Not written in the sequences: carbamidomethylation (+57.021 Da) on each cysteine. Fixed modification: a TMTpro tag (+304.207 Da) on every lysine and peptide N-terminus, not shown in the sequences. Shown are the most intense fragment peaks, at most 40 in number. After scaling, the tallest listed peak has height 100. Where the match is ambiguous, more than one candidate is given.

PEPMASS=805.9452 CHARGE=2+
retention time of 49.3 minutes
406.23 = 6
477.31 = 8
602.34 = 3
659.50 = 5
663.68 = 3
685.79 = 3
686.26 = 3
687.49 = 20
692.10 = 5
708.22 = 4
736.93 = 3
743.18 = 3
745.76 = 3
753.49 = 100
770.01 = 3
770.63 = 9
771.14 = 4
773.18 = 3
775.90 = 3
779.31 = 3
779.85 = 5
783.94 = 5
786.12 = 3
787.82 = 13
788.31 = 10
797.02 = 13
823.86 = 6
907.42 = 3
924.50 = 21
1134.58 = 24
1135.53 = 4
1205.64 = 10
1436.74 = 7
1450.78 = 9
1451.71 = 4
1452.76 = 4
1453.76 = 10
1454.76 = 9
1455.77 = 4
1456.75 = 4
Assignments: 602.34 is y6 | 924.50 is y9 | 1134.58 is y11 | 1205.64 is y12 | 406.23 is b1 | 477.31 is b2 | 687.49 is b4 | 1436.74 is b12 | 907.42 is y9-NH3 | 659.50 is a4 | 797.02 is precursor-H2O²⁺ | 1135.53 is y11+i
Suggested sequence: TAPLPPQGGPTDR
Estimated confidence: highly likely
Modified residues: only the fixed ones | Monoisotopic mass: 1609.8749 Da | Precursor error: +0.6 ppm | Intensity explained: 34% | Cleavages seen: 5 of 12 | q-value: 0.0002 | Protein match: DUF6542 domain-containing protein (KY5_5181c, A0A291QER6) | Position in protein: 24-36 | Residues whose order the peaks leave open: P3-L4, P5-Q7, G8-D12

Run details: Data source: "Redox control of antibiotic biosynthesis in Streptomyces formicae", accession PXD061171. Origin (species): Streptomyces formicae. The sample: material: whole-cell biomass; medium: SFM agar; time: 5 days growth. The digest was prepared with trypsin. Instrument = Orbitrap Eclipse; fragmentation = CID. The fragment scans are low resolution (about ±0.5 m/z).